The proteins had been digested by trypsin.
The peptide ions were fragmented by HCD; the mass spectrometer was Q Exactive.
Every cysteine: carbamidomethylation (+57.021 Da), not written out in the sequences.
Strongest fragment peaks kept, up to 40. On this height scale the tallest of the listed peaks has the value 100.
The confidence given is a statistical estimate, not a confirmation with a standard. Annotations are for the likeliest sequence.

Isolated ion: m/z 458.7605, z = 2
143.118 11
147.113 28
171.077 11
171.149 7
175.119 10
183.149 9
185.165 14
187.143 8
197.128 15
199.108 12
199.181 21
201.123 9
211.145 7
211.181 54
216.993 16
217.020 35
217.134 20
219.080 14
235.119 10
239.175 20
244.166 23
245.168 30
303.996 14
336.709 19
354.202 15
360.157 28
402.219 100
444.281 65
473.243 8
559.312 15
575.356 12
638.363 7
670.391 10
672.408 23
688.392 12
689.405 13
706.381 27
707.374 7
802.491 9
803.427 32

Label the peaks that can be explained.
147.113 -> y1 +K, 444.281 -> y4 +PSL, 559.312 -> y5 +D, 706.381 -> y6 +F, 803.427 -> y7 +P, 402.219 -> y7²⁺, 211.145 -> b2 +IP, 473.243 -> b4 +FD, 183.149 -> a2, 360.157 -> internal PFD

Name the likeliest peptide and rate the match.
IPFDPSLK - near certain

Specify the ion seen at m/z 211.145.
m/z 211.145 is b2: the first 2 residues (IP), charge 1+.

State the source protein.
Hemicentin-1 (HMCN1, E1BE11), residues 238 to 245 (not unique: other genes encoding it, 1).